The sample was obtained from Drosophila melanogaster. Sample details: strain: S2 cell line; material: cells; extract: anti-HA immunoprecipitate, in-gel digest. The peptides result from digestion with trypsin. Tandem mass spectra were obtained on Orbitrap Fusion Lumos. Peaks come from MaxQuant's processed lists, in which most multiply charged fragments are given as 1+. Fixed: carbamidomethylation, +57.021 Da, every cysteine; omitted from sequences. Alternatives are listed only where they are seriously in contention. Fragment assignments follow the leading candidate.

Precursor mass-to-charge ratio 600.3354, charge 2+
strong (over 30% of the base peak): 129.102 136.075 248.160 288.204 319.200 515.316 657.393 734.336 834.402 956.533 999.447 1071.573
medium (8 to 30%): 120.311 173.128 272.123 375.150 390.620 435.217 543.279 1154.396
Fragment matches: y1-H2O = 129.102, y2 = 248.160, y3 = 319.200, y5 = 515.316, b5 = 543.279, y7 = 657.393, y10 = 956.533, y11 = 1071.573
Leading candidate: KDEAVAAPVATK (confidence 0.99)
Elemental formula: C52H90N14O18
Precursor error: +0.4 ppm
Intensity explained: 43%
Bond coverage: 6 of 11
From protein: Failed axon connections (fax, Q95RI5)
Protein positions: 74-85
Neutral mass: 1198.656 Da